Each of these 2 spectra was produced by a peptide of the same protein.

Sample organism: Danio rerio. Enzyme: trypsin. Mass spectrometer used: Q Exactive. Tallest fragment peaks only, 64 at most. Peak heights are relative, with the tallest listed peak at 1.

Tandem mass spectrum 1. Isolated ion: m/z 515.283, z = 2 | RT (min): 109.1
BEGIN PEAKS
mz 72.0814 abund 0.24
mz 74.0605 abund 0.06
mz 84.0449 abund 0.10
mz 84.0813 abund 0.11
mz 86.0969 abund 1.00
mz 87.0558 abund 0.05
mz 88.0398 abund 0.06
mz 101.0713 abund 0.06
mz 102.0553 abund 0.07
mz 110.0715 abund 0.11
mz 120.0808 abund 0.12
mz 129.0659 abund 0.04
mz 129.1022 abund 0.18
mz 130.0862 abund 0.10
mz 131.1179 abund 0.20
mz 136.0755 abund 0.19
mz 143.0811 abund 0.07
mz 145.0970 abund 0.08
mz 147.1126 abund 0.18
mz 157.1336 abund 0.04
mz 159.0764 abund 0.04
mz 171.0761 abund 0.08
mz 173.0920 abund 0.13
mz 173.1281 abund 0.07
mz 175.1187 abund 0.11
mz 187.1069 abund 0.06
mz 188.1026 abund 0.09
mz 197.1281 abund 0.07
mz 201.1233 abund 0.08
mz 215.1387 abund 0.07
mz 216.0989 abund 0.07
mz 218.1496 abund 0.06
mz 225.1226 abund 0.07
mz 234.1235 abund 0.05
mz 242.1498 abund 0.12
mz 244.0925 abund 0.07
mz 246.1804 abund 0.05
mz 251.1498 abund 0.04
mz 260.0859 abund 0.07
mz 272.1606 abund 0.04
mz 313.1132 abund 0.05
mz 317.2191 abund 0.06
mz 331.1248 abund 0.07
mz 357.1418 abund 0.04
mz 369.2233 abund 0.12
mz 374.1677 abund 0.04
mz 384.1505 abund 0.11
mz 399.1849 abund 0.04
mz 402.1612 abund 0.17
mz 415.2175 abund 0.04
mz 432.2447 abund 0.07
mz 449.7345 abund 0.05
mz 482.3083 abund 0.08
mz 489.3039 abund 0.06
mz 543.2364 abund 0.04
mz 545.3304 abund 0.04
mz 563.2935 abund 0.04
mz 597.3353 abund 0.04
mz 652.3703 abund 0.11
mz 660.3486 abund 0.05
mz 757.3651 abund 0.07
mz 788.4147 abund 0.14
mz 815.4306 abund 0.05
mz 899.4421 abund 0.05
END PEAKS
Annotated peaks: 72.0814: immonium V, 84.0449: immonium E-H2O, 84.0813: immonium K-NH3, 86.0969: immonium L/I, 87.0558: immonium N, 88.0398: immonium D, 101.0713: immonium Q, 102.0553: immonium E, 129.1022: y1-H2O, 130.0862: y1-NH3, 147.1126: y1, 225.1226: b2-NH3, 242.1498: b2, 246.1804: y2, 317.2191: y3, 415.2175: y4-NH3, 432.2447: y4, 449.7345: y8-H2O²⁺, 545.3304: y5, 788.4147: y7, 899.4421: y8-NH3
Best match: LQNEIDAVK (confidence 0.99)

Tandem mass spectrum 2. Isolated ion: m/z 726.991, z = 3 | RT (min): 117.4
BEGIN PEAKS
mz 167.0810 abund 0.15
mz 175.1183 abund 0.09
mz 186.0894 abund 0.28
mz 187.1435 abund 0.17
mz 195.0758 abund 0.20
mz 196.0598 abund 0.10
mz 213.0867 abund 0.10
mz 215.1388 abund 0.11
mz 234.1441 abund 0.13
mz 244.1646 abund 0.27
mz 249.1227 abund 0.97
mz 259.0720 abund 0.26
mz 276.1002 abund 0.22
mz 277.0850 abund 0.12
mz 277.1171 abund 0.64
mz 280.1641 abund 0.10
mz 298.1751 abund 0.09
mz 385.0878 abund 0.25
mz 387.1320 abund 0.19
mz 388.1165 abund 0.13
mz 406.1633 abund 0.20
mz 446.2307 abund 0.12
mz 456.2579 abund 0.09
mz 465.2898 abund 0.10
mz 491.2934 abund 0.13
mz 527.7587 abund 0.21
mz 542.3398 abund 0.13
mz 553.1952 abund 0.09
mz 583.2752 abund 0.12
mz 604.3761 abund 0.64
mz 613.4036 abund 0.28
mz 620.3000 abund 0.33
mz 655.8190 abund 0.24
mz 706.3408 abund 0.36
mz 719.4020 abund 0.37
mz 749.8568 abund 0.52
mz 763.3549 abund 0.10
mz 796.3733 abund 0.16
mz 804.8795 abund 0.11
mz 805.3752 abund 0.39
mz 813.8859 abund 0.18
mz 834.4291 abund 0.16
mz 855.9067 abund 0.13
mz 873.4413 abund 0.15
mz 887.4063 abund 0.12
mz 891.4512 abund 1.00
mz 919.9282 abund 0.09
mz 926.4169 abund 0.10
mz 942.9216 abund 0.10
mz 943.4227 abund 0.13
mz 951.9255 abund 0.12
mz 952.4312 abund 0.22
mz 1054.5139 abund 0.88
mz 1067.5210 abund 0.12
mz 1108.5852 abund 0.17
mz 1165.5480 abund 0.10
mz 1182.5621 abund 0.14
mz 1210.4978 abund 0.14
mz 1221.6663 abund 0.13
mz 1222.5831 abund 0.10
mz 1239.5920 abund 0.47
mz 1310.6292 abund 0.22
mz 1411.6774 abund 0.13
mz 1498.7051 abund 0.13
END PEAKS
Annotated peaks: 249.1227: a2, 259.0720: internal EM(+15.99)-H2O, 276.1002: internal M(+15.99)Q, 277.0850: internal EM(+15.99), 277.1171: b2, 406.1633: b3, 446.2307: y8²⁺, 491.2934: y4, 527.7587: y9²⁺, 553.1952: b4, 583.2752: y10-NH3²⁺, 604.3761: y5, 620.3000: y11²⁺, 655.8190: y12²⁺, 706.3408: y13²⁺, 719.4020: y6, 749.8568: y14²⁺, 804.8795: y15-H2O²⁺, 805.3752: y15-NH3²⁺, 813.8859: y15²⁺, 834.4291: y7, 873.4413: y8-H2O, 887.4063: y16²⁺, 891.4512: y8, 919.9282: y17-CH4SO²⁺, 942.9216: y17-H2O²⁺, 943.4227: y17-H2O²⁺ M+1, 951.9255: y17²⁺, 952.4312: y17²⁺ M+1, 1054.5139: y9, 1165.5480: y10-NH3, 1182.5621: y10, 1239.5920: y11, 1310.6292: y12, 1411.6774: y13, 1498.7051: y14
Best match: FEEM(+15.99)QSTAGQYGDDLRSTK (confidence 0.99)

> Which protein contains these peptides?
Keratin 4 (krt4, F1QK60).

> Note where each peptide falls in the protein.
FEEMQSTAGQYGDDLRSTK (309-327), LQNEIDAVK (340-348).

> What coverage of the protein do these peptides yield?
The peptides include 28 of the 497 residues of the protein (6%).